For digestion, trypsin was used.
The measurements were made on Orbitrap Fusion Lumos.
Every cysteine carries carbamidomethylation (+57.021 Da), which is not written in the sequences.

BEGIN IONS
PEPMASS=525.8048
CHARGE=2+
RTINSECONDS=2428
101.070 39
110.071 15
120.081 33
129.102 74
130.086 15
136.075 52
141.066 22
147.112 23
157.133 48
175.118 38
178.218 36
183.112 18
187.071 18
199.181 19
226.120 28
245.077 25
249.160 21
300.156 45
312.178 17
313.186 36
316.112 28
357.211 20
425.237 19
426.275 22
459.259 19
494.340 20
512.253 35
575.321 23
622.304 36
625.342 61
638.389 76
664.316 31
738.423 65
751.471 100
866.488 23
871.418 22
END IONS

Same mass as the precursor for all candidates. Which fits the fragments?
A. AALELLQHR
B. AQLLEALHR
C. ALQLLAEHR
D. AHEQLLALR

Candidate C. b and y ions with a match: 2 for A, 6 for B, 8 for C and 1 for D.

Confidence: confident
Explained peaks: {"y1": 175.12, "y2": 312.18, "y4": 512.25, "y5": 625.34, "y6": 738.42, "y7": 866.49, "b3": 313.19, "b4": 426.28, "y7-NH3++": 425.24, "a2": 157.13, "Q immonium": 101.07, "H immonium": 110.07}